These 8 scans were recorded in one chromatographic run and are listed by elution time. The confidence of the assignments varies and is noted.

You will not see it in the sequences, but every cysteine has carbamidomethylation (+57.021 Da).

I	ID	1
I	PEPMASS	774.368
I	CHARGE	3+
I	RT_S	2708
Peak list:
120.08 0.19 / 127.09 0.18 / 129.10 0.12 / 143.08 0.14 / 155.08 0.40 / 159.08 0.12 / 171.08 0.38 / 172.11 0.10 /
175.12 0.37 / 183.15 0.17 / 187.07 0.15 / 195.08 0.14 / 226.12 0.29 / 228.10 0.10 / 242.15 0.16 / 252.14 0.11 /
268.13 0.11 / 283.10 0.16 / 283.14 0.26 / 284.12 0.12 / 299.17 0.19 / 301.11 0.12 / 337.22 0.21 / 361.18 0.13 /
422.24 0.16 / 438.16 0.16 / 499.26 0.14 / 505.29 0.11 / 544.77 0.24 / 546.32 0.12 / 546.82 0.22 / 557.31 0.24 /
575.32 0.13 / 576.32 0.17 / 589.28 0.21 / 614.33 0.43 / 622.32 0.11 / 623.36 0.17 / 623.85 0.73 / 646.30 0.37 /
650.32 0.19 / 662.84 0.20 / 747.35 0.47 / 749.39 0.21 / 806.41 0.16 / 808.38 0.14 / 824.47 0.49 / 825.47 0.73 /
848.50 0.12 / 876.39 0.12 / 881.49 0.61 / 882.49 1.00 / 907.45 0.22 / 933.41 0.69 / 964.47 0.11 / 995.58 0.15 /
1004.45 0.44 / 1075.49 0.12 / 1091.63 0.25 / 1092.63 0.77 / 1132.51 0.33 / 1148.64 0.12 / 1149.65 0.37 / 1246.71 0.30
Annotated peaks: 159.08: b2 | 175.12: y1 | 268.13: int(P(ox)GP) | 283.14: int(GPQ) | 284.12: int(GP(ox)P(ox)) | 361.18: y3 | 589.28: y5 | 646.30: y6 | 747.35: y7 | 808.38: b9 | 876.39: y8 | 907.45: b10 | 933.41: y9 | 964.47: b11 | 1004.45: y10 | 1075.49: y11 | 1132.51: y12
Interpretation: TGP(ox)P(ox)GPP(ox)GVVGPQGAAGETGPMGER - 35%; else TGPP(ox)GP(ox)P(ox)GVVGPQGAAGETGPMGER - 35%; else something unlisted - 30%
The doubt is over which residue is modified.
Neutral mass: 2320.082 Da

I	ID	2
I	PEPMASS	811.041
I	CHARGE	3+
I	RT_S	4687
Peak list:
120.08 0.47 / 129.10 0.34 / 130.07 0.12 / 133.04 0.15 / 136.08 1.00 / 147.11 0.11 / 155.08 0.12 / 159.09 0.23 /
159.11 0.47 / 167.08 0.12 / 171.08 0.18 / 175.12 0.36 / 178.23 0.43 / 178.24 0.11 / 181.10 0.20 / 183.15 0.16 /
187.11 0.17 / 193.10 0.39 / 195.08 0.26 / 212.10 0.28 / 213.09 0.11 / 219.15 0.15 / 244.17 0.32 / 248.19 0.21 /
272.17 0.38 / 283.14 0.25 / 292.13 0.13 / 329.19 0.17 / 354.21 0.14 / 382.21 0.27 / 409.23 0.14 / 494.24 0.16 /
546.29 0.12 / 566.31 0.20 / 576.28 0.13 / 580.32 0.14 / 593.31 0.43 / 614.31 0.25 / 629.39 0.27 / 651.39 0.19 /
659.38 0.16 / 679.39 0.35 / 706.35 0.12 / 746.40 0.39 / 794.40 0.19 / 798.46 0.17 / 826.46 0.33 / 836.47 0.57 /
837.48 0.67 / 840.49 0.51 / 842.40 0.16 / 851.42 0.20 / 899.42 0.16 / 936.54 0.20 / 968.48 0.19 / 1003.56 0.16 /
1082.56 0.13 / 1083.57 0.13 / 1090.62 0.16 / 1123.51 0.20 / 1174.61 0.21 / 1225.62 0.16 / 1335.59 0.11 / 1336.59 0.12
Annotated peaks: 120.08: F immonium | 133.04: C(cam) immonium | 136.08: Y immonium | 219.15: a2 | 248.19: y2 | 629.39: y6 | 840.49: y8 | 1003.56: y9
Interpretation: VFCNMETGETCVYPNPANVPK(+4) - 60%; else something unlisted - 40%
Neutral mass: 2430.101 Da

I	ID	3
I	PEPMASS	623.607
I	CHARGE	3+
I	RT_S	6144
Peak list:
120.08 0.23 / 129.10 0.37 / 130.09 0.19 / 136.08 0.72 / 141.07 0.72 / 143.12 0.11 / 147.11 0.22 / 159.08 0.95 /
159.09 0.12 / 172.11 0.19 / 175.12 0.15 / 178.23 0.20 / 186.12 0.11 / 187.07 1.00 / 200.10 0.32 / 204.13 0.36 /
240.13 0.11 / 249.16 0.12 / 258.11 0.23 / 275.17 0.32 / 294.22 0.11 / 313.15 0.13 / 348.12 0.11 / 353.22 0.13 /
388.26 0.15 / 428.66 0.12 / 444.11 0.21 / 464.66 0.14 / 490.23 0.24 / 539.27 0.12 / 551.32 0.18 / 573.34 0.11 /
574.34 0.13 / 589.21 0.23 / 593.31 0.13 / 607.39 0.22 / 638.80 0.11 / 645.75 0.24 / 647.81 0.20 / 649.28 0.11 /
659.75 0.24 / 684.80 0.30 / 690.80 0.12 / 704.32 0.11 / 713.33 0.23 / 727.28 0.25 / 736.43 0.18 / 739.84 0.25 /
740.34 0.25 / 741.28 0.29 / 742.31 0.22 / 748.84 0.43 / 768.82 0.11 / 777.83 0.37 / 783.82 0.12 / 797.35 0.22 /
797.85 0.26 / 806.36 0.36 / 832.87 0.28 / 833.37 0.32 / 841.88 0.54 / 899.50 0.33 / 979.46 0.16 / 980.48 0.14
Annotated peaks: no ion series assigned
Interpretation: no confident match
Neutral mass: 1867.799 Da

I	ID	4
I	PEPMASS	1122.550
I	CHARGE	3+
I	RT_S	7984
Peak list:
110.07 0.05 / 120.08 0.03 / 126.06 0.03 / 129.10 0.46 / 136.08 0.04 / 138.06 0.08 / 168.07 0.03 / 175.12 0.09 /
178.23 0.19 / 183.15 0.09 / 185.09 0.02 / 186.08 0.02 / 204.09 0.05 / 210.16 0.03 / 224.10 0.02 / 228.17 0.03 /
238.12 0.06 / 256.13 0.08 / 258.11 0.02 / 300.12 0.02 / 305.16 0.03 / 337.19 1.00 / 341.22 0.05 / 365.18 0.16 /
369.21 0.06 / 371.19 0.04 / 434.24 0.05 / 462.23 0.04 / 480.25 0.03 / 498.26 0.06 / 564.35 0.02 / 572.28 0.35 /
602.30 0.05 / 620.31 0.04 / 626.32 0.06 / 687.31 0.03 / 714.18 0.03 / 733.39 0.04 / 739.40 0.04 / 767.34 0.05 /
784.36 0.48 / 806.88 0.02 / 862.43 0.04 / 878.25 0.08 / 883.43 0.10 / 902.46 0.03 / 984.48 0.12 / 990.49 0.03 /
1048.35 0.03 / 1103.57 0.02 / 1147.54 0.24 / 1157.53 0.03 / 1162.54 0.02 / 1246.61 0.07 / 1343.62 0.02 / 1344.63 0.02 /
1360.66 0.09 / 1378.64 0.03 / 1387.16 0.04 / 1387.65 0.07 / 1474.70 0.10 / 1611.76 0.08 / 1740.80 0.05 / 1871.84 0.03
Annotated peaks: 110.07: H immonium | 120.08: F immonium | 136.08: Y immonium | 175.12: y1 | 210.16: b2-H2O | 228.17: b2 | 238.12: int(PSA-H2O) | 256.13: int(PSA) | 300.12: int(PDS) | 305.16: y2-NH3 | 369.21: int(LPSA) | 480.25: b5-NH3 | 498.26: int(PSALE) | 572.28: y4 | 687.31: y5 | 767.34: y6-NH3 | 784.36: y6 | 883.43: y7 | 984.48: y8 | 1147.54: y9 | 1246.61: y10 | 1343.62: y11-NH3 | 1344.63: y11-NH3 M+1 | 1360.66: y11 | 1378.64: y23^2+ | 1474.70: y12 | 1611.76: y13 | 1740.80: y14 | 1871.84: y15
Interpretation: KVPDGLPSALEQ(-nh3)LYMEHNNVYTVPDSYFR - 50%; else something unlisted - 50%
Neutral mass: 3364.628 Da

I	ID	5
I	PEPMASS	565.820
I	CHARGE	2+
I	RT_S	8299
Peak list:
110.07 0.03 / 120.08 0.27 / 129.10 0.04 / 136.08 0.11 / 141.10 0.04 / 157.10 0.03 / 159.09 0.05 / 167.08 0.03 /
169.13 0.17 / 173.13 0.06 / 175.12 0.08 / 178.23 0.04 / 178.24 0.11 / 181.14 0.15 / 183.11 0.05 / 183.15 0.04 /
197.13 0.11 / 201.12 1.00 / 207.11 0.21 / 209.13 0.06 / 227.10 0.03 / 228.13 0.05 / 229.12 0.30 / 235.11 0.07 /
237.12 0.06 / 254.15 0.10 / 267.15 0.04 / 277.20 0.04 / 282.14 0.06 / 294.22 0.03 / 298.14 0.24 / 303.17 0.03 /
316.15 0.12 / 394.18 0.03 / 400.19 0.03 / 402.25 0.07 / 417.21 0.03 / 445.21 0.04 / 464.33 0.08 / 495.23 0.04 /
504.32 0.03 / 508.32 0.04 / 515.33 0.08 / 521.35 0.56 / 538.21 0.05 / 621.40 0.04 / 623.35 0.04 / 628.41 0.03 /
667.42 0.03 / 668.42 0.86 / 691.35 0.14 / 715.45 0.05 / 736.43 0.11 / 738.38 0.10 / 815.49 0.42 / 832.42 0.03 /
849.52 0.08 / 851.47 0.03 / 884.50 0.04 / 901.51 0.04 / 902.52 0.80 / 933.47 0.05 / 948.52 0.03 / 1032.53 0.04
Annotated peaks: 120.08: F immonium | 181.14: y1 | 201.12: a2 | 207.11: int(SF-CO) | 228.13: int(GGL) | 229.12: b2 | 235.11: int(SF) | 277.20: y2-NH3 | 294.22: y2 | 298.14: b3-H2O | 316.15: b3 | 445.21: b4-H2O | 464.33: y4 | 504.32: y5-NH3 | 521.35: y5 | 668.42: y6 | 815.49: y7 | 884.50: y8-H2O | 902.52: y8
Interpretation: DLSFFGGLLR(+6) - 99%
Intensity explained: 67%
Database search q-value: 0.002
Neutral mass: 1129.625 Da

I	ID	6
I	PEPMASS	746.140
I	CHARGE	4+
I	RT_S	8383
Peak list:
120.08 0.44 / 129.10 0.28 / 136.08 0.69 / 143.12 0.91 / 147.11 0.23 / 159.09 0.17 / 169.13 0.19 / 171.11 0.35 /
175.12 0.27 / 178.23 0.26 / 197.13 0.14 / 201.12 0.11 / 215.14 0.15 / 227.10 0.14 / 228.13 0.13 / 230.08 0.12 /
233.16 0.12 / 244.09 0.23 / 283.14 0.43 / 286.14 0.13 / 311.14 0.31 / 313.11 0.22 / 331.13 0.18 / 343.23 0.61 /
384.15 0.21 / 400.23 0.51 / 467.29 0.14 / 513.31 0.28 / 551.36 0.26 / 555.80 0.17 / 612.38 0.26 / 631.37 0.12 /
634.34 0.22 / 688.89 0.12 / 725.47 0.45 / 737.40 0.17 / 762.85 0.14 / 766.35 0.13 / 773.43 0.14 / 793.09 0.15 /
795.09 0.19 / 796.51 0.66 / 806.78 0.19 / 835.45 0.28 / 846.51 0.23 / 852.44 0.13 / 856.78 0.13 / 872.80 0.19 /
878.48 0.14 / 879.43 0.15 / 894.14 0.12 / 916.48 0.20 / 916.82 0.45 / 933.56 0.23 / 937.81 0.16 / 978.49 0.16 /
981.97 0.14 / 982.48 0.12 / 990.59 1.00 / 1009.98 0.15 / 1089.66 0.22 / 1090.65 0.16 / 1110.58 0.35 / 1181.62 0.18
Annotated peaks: 129.10: y1-H2O | 136.08: Y immonium | 143.12: a2 | 147.11: y1 | 171.11: b2 | 286.14: b3 | 313.11: int(DQS-H2O) | 331.13: int(DQS) | 343.23: y3 | 846.51: y7 | 856.78: y23^3+ | 937.81: y25^3+ | 1009.98: b19-H2O^2+
Interpretation: AVDQSVLLM(ox)RPEAELSAATVYNLLPVK and a calcium ion in place of two protons (+37.947 Da), position not fixed by the fragments - 30%; else AVDQSVLLMRP(ox)EAELSAATVYNLLPVK and a calcium ion in place of two protons (+37.947 Da), position not fixed by the fragments - 10%; else something unlisted - 60%
The doubt is over which residue is modified.
Neutral mass: 2980.531 Da

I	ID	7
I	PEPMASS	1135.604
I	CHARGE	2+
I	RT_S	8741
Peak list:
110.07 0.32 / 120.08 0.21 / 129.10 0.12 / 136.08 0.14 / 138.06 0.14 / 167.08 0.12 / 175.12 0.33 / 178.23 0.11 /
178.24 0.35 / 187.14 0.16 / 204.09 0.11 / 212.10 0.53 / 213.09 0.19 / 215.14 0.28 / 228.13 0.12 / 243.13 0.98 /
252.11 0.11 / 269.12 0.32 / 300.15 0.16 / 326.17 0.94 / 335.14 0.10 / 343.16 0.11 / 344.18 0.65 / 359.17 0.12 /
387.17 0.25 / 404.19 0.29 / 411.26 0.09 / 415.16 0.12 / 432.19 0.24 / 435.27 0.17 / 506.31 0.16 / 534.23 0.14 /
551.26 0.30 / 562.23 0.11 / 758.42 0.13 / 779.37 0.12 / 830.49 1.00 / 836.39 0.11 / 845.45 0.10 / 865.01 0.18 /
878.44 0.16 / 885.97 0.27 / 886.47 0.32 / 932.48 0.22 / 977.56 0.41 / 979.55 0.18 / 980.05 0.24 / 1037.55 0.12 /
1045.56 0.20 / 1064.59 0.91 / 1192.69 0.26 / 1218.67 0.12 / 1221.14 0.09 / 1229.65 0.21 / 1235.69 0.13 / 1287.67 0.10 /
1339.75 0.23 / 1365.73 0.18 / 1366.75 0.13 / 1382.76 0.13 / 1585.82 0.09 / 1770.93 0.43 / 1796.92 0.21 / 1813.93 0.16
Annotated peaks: 120.08: F immonium | 136.08: Y immonium | 175.12: y1 | 212.10: int(PN) | 215.14: a2 | 228.13: int(NL) | 243.13: b2 | 269.12: int(PNG) | 326.17: b3-H2O | 335.14: int(NGY) | 344.18: b3 | 359.17: int(FPN) | 432.19: int(PNGY) | 435.27: y3 | 506.31: y4 | 830.49: y7 | 977.56: y8 | 1064.59: y9 | 1218.67: y10-NH3 | 1235.69: y10 | 1365.73: y11-NH3 | 1382.76: y11 | 1585.82: y13-NH3 | 1796.92: y15-NH3 | 1813.93: y15
Interpretation: IETIPNGYFK(carb)SFPNLAFIR - 90%
Intensity explained: 55%
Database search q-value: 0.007
Neutral mass: 2269.193 Da

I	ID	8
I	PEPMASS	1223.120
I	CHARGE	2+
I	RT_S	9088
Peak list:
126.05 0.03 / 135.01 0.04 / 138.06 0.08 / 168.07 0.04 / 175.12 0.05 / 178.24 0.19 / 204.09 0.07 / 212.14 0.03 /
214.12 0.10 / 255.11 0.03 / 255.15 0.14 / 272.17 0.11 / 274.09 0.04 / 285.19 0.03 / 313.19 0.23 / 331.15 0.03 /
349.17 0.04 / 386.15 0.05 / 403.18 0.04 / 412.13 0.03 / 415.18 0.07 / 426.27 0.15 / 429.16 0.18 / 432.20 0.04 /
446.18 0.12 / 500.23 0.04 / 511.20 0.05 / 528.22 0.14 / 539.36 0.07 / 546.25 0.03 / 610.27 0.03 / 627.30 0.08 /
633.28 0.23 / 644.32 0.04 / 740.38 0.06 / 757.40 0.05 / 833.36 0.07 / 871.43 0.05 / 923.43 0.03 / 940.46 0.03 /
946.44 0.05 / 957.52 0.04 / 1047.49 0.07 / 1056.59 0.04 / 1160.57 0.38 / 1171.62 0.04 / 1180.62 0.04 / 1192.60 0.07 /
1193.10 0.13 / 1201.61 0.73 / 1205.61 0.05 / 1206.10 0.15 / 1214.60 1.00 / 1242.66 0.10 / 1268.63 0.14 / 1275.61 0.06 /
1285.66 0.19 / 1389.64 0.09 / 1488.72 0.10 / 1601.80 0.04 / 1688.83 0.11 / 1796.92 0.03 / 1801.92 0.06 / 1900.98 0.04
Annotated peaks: 175.12: y1 | 214.12: int(VN) | 255.15: y2-NH3 | 272.17: y2 | 331.15: b2 | 415.18: y3-NH3 | 429.16: b3-NH3 | 432.20: y3 | 446.18: b3 | 528.22: b4-NH3 | 546.25: y4 | 627.30: b5-NH3 | 633.28: y5 | 644.32: b5 | 740.38: b6-NH3 | 757.40: b6 | 833.36: y7 | 946.44: y8 | 957.52: b8 | 1047.49: y9 | 1056.59: b9 | 1160.57: y10 | 1214.60: p-NH3^2+ | 1268.63: b11-NH3 | 1275.61: y11 | 1285.66: b11 | 1389.64: y12 | 1488.72: y13 | 1601.80: y14 | 1688.83: y15 | 1801.92: y16 | 1900.98: y17
Interpretation: (carb)-MRDVVLSIVNDLTIAESNCPR - 90%
Intensity explained: 59%
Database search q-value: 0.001
Neutral mass: 2444.225 Da

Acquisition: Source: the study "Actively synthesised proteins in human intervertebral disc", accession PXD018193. Species of origin: Homo sapiens. Conditions of this sample: material: nucleus pulposus; clinical group: adolescent idiopathic scoliosis (young, non-degenerated); treatment: ex vivo explant culture with heavy arginine and lysine in hypoxia (1% oxygen); time: 7 days; medium: arginine- and lysine-free alpha-MEM with 10% dialysed FBS, Arg6 and Lys4. Proteins were cut into peptides with trypsin. Note that the data were acquired on Orbitrap Fusion Lumos with HCD fragmentation.